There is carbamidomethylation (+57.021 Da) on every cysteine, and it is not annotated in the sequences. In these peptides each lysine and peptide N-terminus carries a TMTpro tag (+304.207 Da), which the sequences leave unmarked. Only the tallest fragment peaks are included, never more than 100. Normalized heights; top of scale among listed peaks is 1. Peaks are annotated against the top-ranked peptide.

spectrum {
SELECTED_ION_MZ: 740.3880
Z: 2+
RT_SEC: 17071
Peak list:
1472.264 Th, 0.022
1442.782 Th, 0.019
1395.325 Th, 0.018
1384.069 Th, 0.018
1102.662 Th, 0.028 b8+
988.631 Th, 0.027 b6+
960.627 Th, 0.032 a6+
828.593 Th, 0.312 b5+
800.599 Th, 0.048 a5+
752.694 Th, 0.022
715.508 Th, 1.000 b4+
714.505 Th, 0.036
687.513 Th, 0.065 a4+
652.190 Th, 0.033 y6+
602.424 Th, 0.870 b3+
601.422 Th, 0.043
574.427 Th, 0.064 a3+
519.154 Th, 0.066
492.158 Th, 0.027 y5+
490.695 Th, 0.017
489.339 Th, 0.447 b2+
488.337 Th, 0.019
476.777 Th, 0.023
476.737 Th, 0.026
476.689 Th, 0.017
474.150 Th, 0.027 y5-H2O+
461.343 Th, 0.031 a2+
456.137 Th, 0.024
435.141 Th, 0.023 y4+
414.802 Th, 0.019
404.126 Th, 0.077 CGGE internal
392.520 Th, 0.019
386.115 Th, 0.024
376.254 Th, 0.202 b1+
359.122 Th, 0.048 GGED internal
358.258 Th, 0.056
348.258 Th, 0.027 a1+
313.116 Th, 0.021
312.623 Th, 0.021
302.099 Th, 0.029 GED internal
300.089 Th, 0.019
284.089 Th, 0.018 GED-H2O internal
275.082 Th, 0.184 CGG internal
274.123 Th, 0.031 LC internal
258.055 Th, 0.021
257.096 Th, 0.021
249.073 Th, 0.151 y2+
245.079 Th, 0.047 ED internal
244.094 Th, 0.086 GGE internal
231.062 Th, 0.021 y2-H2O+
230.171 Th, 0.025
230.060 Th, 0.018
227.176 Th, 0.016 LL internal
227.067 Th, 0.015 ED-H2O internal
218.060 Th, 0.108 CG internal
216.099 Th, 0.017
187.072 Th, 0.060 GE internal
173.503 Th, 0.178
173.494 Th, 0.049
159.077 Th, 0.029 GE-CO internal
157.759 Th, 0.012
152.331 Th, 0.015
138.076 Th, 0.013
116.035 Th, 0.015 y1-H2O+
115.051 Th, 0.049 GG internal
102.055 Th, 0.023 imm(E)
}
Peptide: ALLLLCGGEDD, firm, 99%
Formula: C57[13C]7H107N13[15N]2O22S; Monoisotopic mass: 1478.7611 Da; Precursor mass error: +0.2 ppm; Intensity explained: 82%; Backbone bonds with an ion: 9 of 10; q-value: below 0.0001; Protein: Annexin A5 (Anxa5, P48036); Residues the ladder does not order: none

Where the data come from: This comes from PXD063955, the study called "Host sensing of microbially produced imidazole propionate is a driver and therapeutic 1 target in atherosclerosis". Derived from Mus musculus. Digestion enzyme: trypsin. The mass spectrometer used was Orbitrap Fusion, with HCD as the fragmentation method.